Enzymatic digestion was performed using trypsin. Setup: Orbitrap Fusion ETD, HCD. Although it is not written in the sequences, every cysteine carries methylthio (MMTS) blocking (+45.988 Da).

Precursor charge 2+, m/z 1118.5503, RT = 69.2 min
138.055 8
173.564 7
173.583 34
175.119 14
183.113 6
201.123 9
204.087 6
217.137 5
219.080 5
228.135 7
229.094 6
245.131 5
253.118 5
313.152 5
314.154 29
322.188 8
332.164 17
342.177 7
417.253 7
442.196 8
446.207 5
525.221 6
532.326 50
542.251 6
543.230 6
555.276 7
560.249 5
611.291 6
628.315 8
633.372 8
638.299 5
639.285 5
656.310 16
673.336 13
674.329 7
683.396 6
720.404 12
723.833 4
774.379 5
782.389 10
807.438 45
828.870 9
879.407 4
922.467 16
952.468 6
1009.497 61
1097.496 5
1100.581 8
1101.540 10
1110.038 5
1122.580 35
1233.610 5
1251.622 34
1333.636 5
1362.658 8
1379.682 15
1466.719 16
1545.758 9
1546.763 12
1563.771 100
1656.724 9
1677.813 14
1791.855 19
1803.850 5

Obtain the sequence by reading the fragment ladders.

For precursor m/z 1118.5503 and charge 2+: neutral mass 2235.086 Da.

y ladder, read from the C-terminal end, beginning with water plus a proton (19.018):
y1 175.119: +156.101 = R
y2 322.188: +147.069 = F
y4 532.326: +210.138 = perhaps L/I + P (order unknown)
y5 633.372: +101.046 = T
y6 720.404: +87.032 = S
y7 807.438: +87.034 = S
y8 922.467: +115.029 = D
y9 1009.497: +87.030 = S
y10 1122.580: +113.083 = L/I
y11 1251.622: +129.042 = E
y12 1379.682: +128.060 = Q
y13 1466.719: +87.037 = S
y14 1563.771: +97.052 = P
y15 1677.813: +114.042 = N
y16 1791.855: +114.042 = N
What is left from the last y ion to MH+: 444.24 = residues not identified by this step

b ladder, read from the N-terminal end, beginning with a proton (1.007):
b2 201.123: +200.116 = perhaps L/I + S, or T + V (order unknown)
b3 332.164: +131.041 = M
b? 673.336: +341.172 = residues not identified by this step

Joining the ladders at b 332.164 and y 1791.855: 113.08 = L/I

These singly charged ions give only part of the sequence: [200.116 Da]MLNNPSQELSDSST[210.138 Da]FR. Leu and Ile weigh the same, so both are written L.

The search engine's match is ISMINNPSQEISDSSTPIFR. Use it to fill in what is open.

The gap of 200.116 is IS, calculated 200.116.
The gap of 210.138 is PI, calculated 210.137.
The peptide's calculated mass is 2235.084 Da.

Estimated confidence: confident, 99%
Explained peaks: 175.119 = y1+ | 183.113 = b2-H2O+ | 201.123 = b2+ | 217.137 = int(MI-CO) | 219.080 = int(SM) | 228.135 = int(IN) | 229.094 = int(NN) | 245.131 = int(MI) | 313.152 = int(PSQ) | 314.154 = b3-H2O+ | 322.188 = y2+ | 332.164 = b3+ | 342.177 = int(INN) | 442.196 = int(PSQE) | 446.207 = int(SMIN) | 532.326 = y4+ | 555.276 = int(PSQEI) | 633.372 = y5+ | 656.310 = b6-NH3+ | 673.336 = b6+ | 720.404 = y6+ | 782.389 = y14++ | 807.438 = y7+ | 922.467 = y8+ | 1009.497 = y9+ | 1097.496 = b10-NH3+ | 1110.038 = precursor-NH3++ | 1122.580 = y10+ | 1233.610 = y11-H2O+ | 1251.622 = y11+ | 1362.658 = y12-NH3+ | 1379.682 = y12+ | 1466.719 = y13+ | 1545.758 = y14-H2O+ | 1546.763 = y14-H2O+ iso1 | 1563.771 = y14+ | 1677.813 = y15+ | 1791.855 = y16+